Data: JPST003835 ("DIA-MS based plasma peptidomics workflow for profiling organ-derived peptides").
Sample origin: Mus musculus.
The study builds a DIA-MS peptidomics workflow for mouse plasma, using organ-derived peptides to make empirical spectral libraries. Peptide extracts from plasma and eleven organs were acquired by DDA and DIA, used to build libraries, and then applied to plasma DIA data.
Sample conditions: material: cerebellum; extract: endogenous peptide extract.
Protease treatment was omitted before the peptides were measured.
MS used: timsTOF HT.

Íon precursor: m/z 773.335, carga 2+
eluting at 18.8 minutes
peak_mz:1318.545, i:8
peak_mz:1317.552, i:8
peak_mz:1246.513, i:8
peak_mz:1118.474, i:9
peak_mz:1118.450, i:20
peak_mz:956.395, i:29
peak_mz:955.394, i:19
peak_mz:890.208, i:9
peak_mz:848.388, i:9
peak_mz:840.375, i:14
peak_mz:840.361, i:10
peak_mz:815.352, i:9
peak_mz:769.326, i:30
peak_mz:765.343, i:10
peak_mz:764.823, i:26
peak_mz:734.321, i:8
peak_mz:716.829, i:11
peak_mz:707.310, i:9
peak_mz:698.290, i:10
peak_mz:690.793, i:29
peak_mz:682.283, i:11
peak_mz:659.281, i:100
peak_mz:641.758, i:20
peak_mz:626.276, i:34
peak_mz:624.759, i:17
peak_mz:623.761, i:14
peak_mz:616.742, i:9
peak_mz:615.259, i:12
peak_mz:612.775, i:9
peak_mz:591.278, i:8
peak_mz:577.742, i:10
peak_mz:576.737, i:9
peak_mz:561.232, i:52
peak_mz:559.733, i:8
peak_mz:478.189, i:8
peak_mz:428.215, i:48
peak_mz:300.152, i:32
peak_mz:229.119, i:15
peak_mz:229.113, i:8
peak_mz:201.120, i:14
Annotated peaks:
- 561.232: y4
- 698.290: y5 +H
- 769.326: y6 +A
- 840.361: y7 +A
- 955.394: y8 +D
- 1118.450: y9 +Y
- 559.733: y9++
- 1246.513: y10 +Q
- 623.761: y10++
- 1317.552: y11 +A
- 659.281: y11++
- 229.119: b2 +DL
- 300.152: b3 +A
- 428.215: b4 +Q
- 591.278: b5 +Y
- 848.388: b8 +DAA
- 626.276: b11++ +HHE
- 690.793: b12++ +E
- 707.310: y12-NH3++
- 682.283: b12-NH3++
- 201.120: a2
- 764.823: prec-NH3++
- 1318.545: y11 isotope
Best candidate: DLAQYDAAHHEEF
P(correct): 99%
Could also be: none in contention
Theoretical neutral mass: 1544.6532 Da; Explained intensity: 72%; Backbone bonds with an ion: 10 of 12; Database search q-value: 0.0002; Protein: Nucleobindin-1 (Nucb1, Q02819); Residues: 163-175; Organism: Mus musculus; Observed mass: 1544.655 Da; Residues the ladder does not order: D1-L2, H10-E11